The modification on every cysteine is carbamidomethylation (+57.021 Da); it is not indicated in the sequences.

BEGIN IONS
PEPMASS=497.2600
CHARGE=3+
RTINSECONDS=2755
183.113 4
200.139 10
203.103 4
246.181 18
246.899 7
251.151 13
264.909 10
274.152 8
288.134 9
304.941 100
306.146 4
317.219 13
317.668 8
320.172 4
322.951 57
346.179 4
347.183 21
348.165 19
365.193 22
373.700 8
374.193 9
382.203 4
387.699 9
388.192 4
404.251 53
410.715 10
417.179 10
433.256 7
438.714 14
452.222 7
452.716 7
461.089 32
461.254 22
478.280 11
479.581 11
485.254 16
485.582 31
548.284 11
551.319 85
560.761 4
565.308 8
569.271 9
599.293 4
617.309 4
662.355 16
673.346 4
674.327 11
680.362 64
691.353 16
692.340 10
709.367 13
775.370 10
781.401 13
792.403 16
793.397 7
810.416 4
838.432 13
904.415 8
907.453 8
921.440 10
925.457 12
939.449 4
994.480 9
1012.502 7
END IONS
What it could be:
* QVHLSSGTEFSAVK 99%
Formula: C65H104N18O22
Error: +0.6 ppm
Matched intensity: 59%
Backbone bonds with an ion: 10 of 13
Protein's organism: Homo sapiens
Residues whose order the peaks leave open: Q1-H3, V13-K14
Fragment assignments:
246.181  y2
317.219  y3
404.251  y4
551.319  y5
680.362  y6
781.401  y7
838.432  y8
925.457  y9
1012.502  y10
365.193  b3
478.280  b4
565.308  b5
709.367  b7
810.416  b8
939.449  b9
662.355  y6-H2O
382.203  y7-H2O^2
410.715  y8-H2O^2
907.453  y9-H2O
994.480  y10-H2O
347.183  b3-H2O
348.165  b3-NH3
461.254  b4-NH3
548.284  b5-NH3
274.152  b5-H2O^2
317.668  b6-H2O^2
691.353  b7-H2O
692.340  b7-NH3
346.179  b7-H2O^2
792.403  b8-H2O
793.397  b8-NH3
921.440  b9-H2O
200.139  a2
251.151  int(HL)
288.134  int(FSA-H2O)
306.146  int(FSA)

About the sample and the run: The sample was sourced from Homo sapiens. Protease: trypsin. Fragmentation mode: HCD.